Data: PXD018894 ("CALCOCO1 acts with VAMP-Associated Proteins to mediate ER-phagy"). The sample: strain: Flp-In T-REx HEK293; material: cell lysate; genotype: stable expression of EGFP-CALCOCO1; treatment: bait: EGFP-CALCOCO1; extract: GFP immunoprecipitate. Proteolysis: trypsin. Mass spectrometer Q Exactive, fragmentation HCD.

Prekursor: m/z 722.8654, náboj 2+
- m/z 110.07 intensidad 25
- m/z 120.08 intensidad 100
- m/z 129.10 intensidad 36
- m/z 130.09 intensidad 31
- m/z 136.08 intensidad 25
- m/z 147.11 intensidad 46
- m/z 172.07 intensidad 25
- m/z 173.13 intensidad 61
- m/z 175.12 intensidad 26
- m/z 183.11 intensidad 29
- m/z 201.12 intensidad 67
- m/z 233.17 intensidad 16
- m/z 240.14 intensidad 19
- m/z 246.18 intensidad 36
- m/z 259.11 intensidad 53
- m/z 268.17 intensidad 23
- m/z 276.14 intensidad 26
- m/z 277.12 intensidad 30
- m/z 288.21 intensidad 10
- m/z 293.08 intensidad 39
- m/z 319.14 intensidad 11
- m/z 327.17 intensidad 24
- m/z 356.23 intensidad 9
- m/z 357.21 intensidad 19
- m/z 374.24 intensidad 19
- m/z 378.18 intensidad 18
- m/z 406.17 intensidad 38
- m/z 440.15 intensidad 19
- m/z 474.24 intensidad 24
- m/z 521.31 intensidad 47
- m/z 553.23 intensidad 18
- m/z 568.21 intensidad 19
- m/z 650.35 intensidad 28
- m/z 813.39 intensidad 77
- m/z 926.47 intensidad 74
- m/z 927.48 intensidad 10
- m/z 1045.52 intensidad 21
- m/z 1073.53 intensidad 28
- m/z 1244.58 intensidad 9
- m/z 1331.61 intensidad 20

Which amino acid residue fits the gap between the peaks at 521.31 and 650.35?
Peak-to-peak difference 129.04; matches glutamate (E), residue mass 129.04.

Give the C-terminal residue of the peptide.
That is lysine (K).

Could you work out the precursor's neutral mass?
That works out to 1443.716 Da: (m/z − 1.00728) × 2.

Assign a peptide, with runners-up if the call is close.
ISGNFLM[Dioxidation]EFQVK - 90%

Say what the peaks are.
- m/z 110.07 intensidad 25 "?"
- m/z 120.08 intensidad 100 "immonium F"
- m/z 129.10 intensidad 36 "y1-H2O"
- m/z 130.09 intensidad 31 "y1-NH3"
- m/z 136.08 intensidad 25 "?"
- m/z 147.11 intensidad 46 "y1"
- m/z 172.07 intensidad 25 "int GN"
- m/z 173.13 intensidad 61 "a2"
- m/z 175.12 intensidad 26 "?"
- m/z 183.11 intensidad 29 "b2-H2O"
- m/z 201.12 intensidad 67 "b2"
- m/z 233.17 intensidad 16 "?"
- m/z 240.14 intensidad 19 "b3-H2O"
- m/z 246.18 intensidad 36 "y2"
- m/z 259.11 intensidad 53 "int SGN"
- m/z 268.17 intensidad 23 "?"
- m/z 276.14 intensidad 26 "int FQ"
- m/z 277.12 intensidad 30 "int EF"
- m/z 288.21 intensidad 10 "?"
- m/z 293.08 intensidad 39 "int M[Dioxidation]E"
- m/z 319.14 intensidad 11 "int GNF"
- m/z 327.17 intensidad 24 "?"
- m/z 356.23 intensidad 9 "y3-H2O"
- m/z 357.21 intensidad 19 "y3-NH3"
- m/z 374.24 intensidad 19 "y3"
- m/z 378.18 intensidad 18 "?"
- m/z 406.17 intensidad 38 "?"
- m/z 440.15 intensidad 19 "int M[Dioxidation]EF"
- m/z 474.24 intensidad 24 "?"
- m/z 521.31 intensidad 47 "y4"
- m/z 553.23 intensidad 18 "int FLM[Dioxidation]E"
- m/z 568.21 intensidad 19 "int M[Dioxidation]EFQ"
- m/z 650.35 intensidad 28 "y5"
- m/z 813.39 intensidad 77 "y6"
- m/z 926.47 intensidad 74 "y7"
- m/z 927.48 intensidad 10 "?"
- m/z 1045.52 intensidad 21 "?"
- m/z 1073.53 intensidad 28 "y8"
- m/z 1244.58 intensidad 9 "y10"
- m/z 1331.61 intensidad 20 "?"

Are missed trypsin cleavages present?
No site was missed.